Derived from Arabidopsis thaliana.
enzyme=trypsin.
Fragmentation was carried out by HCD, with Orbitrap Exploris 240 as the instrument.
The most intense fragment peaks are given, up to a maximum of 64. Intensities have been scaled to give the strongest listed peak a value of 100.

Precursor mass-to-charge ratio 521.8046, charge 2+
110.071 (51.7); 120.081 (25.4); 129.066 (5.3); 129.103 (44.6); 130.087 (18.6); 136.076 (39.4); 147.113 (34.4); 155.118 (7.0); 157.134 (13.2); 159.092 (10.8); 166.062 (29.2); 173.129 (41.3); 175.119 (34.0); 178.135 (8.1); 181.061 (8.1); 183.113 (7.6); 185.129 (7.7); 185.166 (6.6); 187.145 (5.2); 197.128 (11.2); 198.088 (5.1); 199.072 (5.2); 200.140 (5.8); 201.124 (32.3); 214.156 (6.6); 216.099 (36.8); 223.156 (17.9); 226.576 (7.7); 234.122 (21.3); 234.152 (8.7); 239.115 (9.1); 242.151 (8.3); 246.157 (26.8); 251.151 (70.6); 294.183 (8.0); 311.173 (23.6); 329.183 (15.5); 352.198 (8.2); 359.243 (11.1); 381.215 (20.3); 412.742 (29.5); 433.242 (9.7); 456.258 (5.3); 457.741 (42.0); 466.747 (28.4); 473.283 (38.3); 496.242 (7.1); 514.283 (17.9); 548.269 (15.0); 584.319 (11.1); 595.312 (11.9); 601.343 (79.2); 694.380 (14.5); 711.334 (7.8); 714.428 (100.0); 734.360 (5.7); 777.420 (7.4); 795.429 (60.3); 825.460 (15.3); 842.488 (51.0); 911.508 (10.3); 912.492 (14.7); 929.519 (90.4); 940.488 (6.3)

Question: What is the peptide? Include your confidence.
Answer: ISQLQNIAR
Chance of being right: 0.99

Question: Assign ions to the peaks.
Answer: 175.119: y1 | 246.157: y2 | 359.243: y3 | 473.283: y4 | 601.343: y5 | 714.428: y6 | 842.488: y7 | 929.519: y8 | 201.124: b2 | 329.183: b3 | 456.258: y4-NH3 | 584.319: y5-NH3 | 825.460: y7-NH3 | 911.508: y8-H2O | 912.492: y8-NH3 | 183.113: b2-H2O | 311.173: b3-H2O | 173.129: a2 | 157.134: int IA-CO | 185.129: int IA | 198.088: int SQ-H2O | 214.156: int QL-CO | 216.099: int SQ | 242.151: int QL

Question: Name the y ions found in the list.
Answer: y1, y2, y3, y4, y5, y6, y7 and y8.